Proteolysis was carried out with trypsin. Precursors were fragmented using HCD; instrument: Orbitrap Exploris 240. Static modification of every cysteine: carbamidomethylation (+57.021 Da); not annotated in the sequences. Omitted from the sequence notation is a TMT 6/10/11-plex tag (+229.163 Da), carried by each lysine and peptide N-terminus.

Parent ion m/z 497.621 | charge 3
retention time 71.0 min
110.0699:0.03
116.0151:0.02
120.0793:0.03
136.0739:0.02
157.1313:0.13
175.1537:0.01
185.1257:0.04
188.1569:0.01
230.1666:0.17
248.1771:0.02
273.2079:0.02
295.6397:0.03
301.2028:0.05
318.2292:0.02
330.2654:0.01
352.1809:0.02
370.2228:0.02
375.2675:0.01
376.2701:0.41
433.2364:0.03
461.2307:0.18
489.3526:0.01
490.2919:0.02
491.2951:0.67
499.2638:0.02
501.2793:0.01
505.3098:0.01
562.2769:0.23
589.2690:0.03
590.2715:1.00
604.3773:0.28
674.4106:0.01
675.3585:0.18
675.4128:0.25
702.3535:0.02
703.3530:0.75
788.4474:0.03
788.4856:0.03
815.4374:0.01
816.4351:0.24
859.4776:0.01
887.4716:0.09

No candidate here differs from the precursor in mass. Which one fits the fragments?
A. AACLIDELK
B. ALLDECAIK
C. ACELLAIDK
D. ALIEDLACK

C, namely ACELLAIDK. Matched b and y ion counts: 3 for A, 3 for B, 10 for C and 2 for D.

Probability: 0.99
Marked peaks: 157.1313: int(LA-28), 185.1257: int(LA), 230.1666: intact tag, 273.2079: a1, 301.2028: b1, 376.2701: y1, 433.2364: a2, 461.2307: b2, 491.2951: y2, 562.2769: a3, 590.2715: b3, 604.3773: y3, 675.3585: a4, 675.4128: y4, 703.3530: b4, 816.4351: b5, 859.4776: a6, 887.4716: b6